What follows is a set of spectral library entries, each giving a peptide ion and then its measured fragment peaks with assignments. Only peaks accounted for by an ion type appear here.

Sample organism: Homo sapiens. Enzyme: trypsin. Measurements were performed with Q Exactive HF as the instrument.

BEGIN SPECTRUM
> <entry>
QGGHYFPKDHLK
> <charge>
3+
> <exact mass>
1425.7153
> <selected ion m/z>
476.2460
101.0711 -> 420 [a1+]
110.0716 -> 5137 [H immonium]
120.0811 -> 6406 [F immonium]
129.1024 -> 10000 [y1-H2O+]
130.0866 -> 3967 [y1-NH3+]
136.0756 -> 4897 [Y immonium]
147.1127 -> 3940 [y1+]
167.0920 -> 920 [int. GH-CO]
168.0771 -> 393 [b2-H2O+]
169.0593 -> 297 [b2-NH3+]
195.0878 -> 354 [int. GH]
223.1554 -> 395 [int. HL-CO]
225.0987 -> 483 [b3-H2O+]
226.1538 -> 1121 [int. PK]
242.1861 -> 398 [y2-H2O+]
251.1493 -> 1533 [int. HL]
252.1101 -> 399 [int. GGH]
253.0925 -> 2098 [int. DH]
260.1960 -> 907 [y2+]
263.1133 -> 1548 [b5-H2O++]
301.1281 -> 366 [int. HY]
336.6457 -> 325 [b6-H2O++]
341.1805 -> 320 [int. PKD]
358.1491 -> 308 [int. GHY]
362.1560 -> 3550 [b4-H2O+]
363.1398 -> 6133 [b4-NH3+]
366.1761 -> 1477 [int. DHL]
369.2186 -> 1698 [y6++]
380.1652 -> 295 [b4+]
381.1893 -> 352 [int. KDH]
397.2563 -> 1936 [y3+]
470.2388 -> 880 [precursor-H2O+++]
470.5716 -> 1016 [precursor-NH3+++]
478.2426 -> 1753 [int. PKDH]
494.2715 -> 1180 [y4-H2O+]
512.2844 -> 1680 [y4+]
525.2248 -> 1582 [b5-H2O+]
526.2040 -> 5396 [b5-NH3+]
543.2281 -> 304 [b5+]
575.2635 -> 340 [b10-H2O++]
575.7572 -> 2162 [b10-NH3++]
591.3226 -> 2153 [int. PKDHL]
592.8083 -> 285 [y9++]
632.2974 -> 274 [b11-NH3++]
640.3758 -> 1093 [y5+]
672.2928 -> 447 [b6-H2O+]
673.2759 -> 2659 [b6-NH3+]
719.4136 -> 548 [y6-H2O+]
737.4299 -> 3069 [y6+]
END SPECTRUM
Reliability: confident

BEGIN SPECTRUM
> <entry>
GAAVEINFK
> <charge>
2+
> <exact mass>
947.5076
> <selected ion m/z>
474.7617
101.0715 -> 7114 [a2+]
115.0868 -> 496 [int. AA-CO]
120.0810 -> 3757 [F immonium]
129.0663 -> 9946 [b2+]
129.1024 -> 3567 [y1-H2O+]
130.0865 -> 1802 [y1-NH3+]
143.0810 -> 488 [int. AA]
143.1180 -> 7017 [int. AV-CO]
147.1124 -> 2656 [y1+]
171.1124 -> 2279 [int. AV]
200.1030 -> 7432 [b3+]
201.1223 -> 515 [int. VE-CO]
228.1341 -> 657 [int. IN]
229.1178 -> 529 [int. VE]
294.1815 -> 4209 [y2+]
300.1539 -> 518 [int. AVE]
339.1665 -> 1738 [int. EIN-H2O]
357.1754 -> 1005 [int. EIN]
375.2055 -> 709 [int. INF]
391.1987 -> 907 [y3-NH3+]
408.2242 -> 4719 [y3+]
521.3081 -> 4229 [y4+]
632.3349 -> 2089 [y5-H2O+]
650.3507 -> 10000 [y5+]
749.4226 -> 3621 [y6+]
820.4586 -> 1559 [y7+]
END SPECTRUM
Reliability: confident

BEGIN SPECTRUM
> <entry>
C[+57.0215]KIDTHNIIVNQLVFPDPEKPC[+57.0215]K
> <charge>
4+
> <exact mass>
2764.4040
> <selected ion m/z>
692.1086
101.0715 -> 1398 [Q immonium]
110.0717 -> 1497 [H immonium]
120.0810 -> 8872 [F immonium]
129.1024 -> 3699 [y1-H2O+]
130.0865 -> 749 [y1-NH3+]
147.1122 -> 671 [y1+]
185.0916 -> 735 [int. PD-CO]
213.0870 -> 2607 [int. PD]
227.1033 -> 761 [int. PE]
243.1091 -> 1785 [int. NQ]
258.0916 -> 540 [int. PC[+57.0215]]
289.1324 -> 1304 [b2+]
355.1984 -> 3064 [int. PEK]
356.1948 -> 706 [int. NQL]
360.1519 -> 609 [int. FPD]
370.6896 -> 468 [y6-H2O++]
379.6959 -> 2683 [y6++]
404.1967 -> 5093 [y3+]
435.1992 -> 3152 [b7++]
439.1807 -> 531 [int. PDPE]
455.2628 -> 630 [int. IVNQ]
479.5885 -> 594 [b12+++]
485.7383 -> 3518 [y8++]
491.7385 -> 3076 [b8++]
517.2493 -> 575 [b4+]
532.2909 -> 1531 [y4+]
548.2822 -> 5137 [b9++]
559.2676 -> 2162 [y9++]
567.2750 -> 832 [int. PDPEK]
597.8195 -> 5054 [b10++]
654.8389 -> 3530 [b11++]
710.3544 -> 2146 [b12-NH3++]
718.8697 -> 8042 [b12++]
758.3851 -> 10000 [y6+]
775.4078 -> 2717 [b13++]
873.4122 -> 847 [y7+]
970.4678 -> 5957 [y8+]
982.4783 -> 676 [b8+]
1095.5544 -> 691 [b9+]
1117.5280 -> 2700 [y9+]
1216.5967 -> 603 [y10+]
END SPECTRUM
Reliability: confident

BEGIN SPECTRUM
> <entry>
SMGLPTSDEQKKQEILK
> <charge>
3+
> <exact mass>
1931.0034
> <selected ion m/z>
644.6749
129.1024 -> 3523 [y1-H2O+]
130.0865 -> 753 [y1-NH3+]
143.1181 -> 974 [int. GL-CO]
147.1132 -> 2238 [y1+]
171.1126 -> 846 [int. GL]
189.0706 -> 650 [int. MG]
191.0847 -> 5088 [a2+]
219.0797 -> 4026 [b2+]
260.1963 -> 1256 [y2+]
276.1015 -> 9287 [b3+]
389.1870 -> 591 [b4+]
642.8211 -> 877 [b12-H2O++]
673.3666 -> 1121 [y11++]
723.8868 -> 1274 [y12++]
758.4850 -> 849 [y6+]
763.9178 -> 979 [y13-NH3++]
772.4224 -> 10000 [y13++]
857.4776 -> 706 [y15++]
END SPECTRUM
Reliability: confident

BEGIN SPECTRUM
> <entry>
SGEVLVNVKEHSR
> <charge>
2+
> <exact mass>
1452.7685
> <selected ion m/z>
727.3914
145.0609 -> 1613 [b2+]
175.1189 -> 1825 [y1+]
274.1034 -> 8054 [b3+]
345.1794 -> 1117 [a4+]
373.1728 -> 6007 [b4+]
399.2115 -> 1794 [y3+]
468.2417 -> 934 [b5-H2O+]
484.7707 -> 1074 [y8++]
486.2536 -> 1354 [b5+]
528.2512 -> 3082 [y4+]
541.3000 -> 859 [y9++]
590.8494 -> 983 [y10++]
656.3411 -> 2707 [y5+]
852.4393 -> 1078 [y7-NH3+]
869.4535 -> 10000 [y7+]
968.5232 -> 7024 [y8+]
1081.6030 -> 4950 [y9+]
END SPECTRUM
Reliability: confident